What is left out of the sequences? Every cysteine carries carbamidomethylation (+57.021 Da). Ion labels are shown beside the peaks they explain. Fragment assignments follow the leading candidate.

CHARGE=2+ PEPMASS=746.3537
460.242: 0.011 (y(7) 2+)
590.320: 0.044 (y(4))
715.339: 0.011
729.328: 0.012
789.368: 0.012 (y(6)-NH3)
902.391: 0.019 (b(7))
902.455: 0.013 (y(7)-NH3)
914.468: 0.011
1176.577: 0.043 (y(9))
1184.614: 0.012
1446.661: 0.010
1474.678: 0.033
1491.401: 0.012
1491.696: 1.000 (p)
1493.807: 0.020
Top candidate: WEQELTDMRQR
Estimated probability: 0.90
Calculated mass: 1490.6936 Da | Precursor error: -0.5 ppm | Cleavages seen: 3 of 10 | From protein: Aspartate aminotransferase (aspC, P00509) | Protein positions: 307-317 | Taxon: Escherichia coli | Observed mass: 1490.693 Da | Peptide ends: one end was not made by the enzyme | Order not fixed by the main ion series: W1-E2, Q3-E4, L5-D7, M8-R11

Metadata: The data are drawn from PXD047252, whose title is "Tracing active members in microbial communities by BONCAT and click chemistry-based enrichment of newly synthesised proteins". Species in the dataset: Saccharomyces cerevisiae and Escherichia coli str. K-12 substr. W3110. Ball-mill lysis, acetone or methanol/chloroform protein extraction, click-chemistry biotin tagging, enrichment on amino acid-blocked streptavidin beads with DTT elution, FASP tryptic digestion; nanoLC timsTOF Pro in PASEF mode. Recorded for this sample: extract: newly synthesised protein eluate (amino acid-blocked streptavidin beads). The proteins had been digested by trypsin. What were the spectra measured on? Bruker Daltonics timsTOF series.